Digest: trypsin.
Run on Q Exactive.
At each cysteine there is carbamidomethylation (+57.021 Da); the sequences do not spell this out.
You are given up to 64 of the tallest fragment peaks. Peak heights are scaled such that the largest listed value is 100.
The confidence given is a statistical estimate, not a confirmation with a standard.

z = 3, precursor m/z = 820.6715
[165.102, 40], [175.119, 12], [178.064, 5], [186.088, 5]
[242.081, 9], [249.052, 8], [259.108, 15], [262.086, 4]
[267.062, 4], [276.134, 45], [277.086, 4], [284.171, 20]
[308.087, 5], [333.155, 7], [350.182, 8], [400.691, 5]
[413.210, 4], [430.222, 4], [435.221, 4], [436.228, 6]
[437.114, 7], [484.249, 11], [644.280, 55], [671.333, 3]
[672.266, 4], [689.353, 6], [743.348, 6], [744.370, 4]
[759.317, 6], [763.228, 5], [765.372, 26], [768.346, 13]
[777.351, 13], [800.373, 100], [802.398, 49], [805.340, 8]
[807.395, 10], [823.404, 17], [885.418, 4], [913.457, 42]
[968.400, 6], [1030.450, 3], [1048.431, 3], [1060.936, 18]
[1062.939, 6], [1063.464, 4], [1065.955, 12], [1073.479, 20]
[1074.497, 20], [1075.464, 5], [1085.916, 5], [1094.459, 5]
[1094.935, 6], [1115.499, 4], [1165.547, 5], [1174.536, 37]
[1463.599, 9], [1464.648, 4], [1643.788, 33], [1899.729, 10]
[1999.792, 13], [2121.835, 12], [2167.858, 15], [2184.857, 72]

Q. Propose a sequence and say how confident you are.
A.
* FQGQTCEM[Oxidation]CQTCLGVCAEHK: fairly high

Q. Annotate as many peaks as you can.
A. 186.088 int(QG), 259.108 b2-NH3, 262.086 int(TC), 276.134 b2, 277.086 int(EM[Oxidation]), 284.171 y2, 333.155 b3, 400.691 y7 2+, 413.210 y3, 437.114 int(CEM[Oxidation]), 484.249 y4, 644.280 y5, 743.348 y6, 800.373 y7, 805.340 y13 2+, 913.457 y8, 1073.479 y9, 1174.536 y10, 1999.792 y16, 2167.858 y18-NH3, 2184.857 y18

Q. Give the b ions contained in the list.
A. b2 and b3.

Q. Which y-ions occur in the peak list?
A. y2, y3, y4, y5, y6, y7, y8, y9, y10, y13, y16 and y18.

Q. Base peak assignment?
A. m/z 800.373, ion y7, the last 7 residues (GVCAEHK), charge 1+.